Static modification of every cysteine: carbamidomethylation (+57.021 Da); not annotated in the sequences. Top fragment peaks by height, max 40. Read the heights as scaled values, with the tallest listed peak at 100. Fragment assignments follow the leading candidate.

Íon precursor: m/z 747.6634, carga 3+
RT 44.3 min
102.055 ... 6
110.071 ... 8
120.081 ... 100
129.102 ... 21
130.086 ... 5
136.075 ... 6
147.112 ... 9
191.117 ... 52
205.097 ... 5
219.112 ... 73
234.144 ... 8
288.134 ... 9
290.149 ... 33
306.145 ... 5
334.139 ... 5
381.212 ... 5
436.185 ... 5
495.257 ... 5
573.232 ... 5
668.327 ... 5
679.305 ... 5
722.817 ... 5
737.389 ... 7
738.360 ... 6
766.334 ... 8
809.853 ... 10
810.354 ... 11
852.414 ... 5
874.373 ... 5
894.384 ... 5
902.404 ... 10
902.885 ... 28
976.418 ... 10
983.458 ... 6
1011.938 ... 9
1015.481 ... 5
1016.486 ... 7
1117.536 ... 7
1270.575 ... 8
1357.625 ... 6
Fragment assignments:
y1+ 147.112
y2+ 234.144
y3+ 381.212
y4+ 495.257
y6+ 737.389
y7+ 852.414
y8+ 983.458
y11+ 1270.575
y12++ 679.305
y13++ 722.817
y14++ 766.334
y15++ 809.853
y16++ 874.373
y17++ 902.885
y18++ 976.418
y19++ 1011.938
b2+ 219.112
b3+ 290.149
y1-H2O+ 129.102
y1-NH3+ 130.086
a2+ 191.117
int. FG 205.097
int. FGE 334.139
imm. E 102.055
imm. F 120.081
y15++ iso1 810.354
Proposed peptide: FAAFGESSSSGTEMN(deam)NKNFSK
ID confidence: 90%
Competing matches: FAAFGESSSSGTEMNN(deam)KNFSK 5%
Modifications: deamidation on N15
Chemical formula: C95H141N25O36S
Calculated monoisotopic mass: 2239.9692 Da
Intensity explained: 83%
From protein: Tubulin polymerization-promoting protein family member 2 (TPPP2, P59282)

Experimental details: The material is from Homo sapiens. Conditions of this sample: material: ejaculated spermatozoa. The digestion used trypsin. The spectra were recorded with HCD fragmentation.